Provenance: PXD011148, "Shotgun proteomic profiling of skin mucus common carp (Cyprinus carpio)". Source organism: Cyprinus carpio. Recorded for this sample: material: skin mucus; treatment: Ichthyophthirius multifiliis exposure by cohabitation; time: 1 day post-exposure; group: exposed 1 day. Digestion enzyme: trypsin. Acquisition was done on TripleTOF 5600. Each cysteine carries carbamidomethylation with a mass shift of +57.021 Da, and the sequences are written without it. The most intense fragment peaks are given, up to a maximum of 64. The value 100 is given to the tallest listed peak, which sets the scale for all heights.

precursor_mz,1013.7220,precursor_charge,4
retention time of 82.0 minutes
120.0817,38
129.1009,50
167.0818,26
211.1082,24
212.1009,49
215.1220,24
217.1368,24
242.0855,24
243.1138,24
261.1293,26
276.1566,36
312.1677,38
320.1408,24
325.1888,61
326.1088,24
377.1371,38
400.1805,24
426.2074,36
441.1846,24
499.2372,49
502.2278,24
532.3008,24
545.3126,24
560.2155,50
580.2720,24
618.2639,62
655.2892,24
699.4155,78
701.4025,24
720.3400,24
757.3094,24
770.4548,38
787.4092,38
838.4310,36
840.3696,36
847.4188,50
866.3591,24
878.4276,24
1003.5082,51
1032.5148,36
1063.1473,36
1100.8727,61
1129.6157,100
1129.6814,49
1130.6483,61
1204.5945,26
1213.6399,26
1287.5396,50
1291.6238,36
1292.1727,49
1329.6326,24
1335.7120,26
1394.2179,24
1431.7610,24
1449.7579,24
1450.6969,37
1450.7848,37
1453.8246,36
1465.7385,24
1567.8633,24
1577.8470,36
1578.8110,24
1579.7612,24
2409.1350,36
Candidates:
1. GGFDM(ox)ASALGGGDNGFGVSSNEKATMQNLNDRLATYLEK, 60%
Precursor neutral mass: 4050.859 Da
Peak assignments:
120.0817: Imm-F
129.1009: y(1)-H2O
276.1566: y(2)
377.1371: b(4)
866.3591: b(9)
1204.5945: y(21)-H2O(2+)
1291.6238: y(23)(2+)
1335.7120: y(11)
1431.7610: y(12)-H2O
1449.7579: y(12)
1450.6969: y(26)(2+)
2409.1350: y(21)-NH3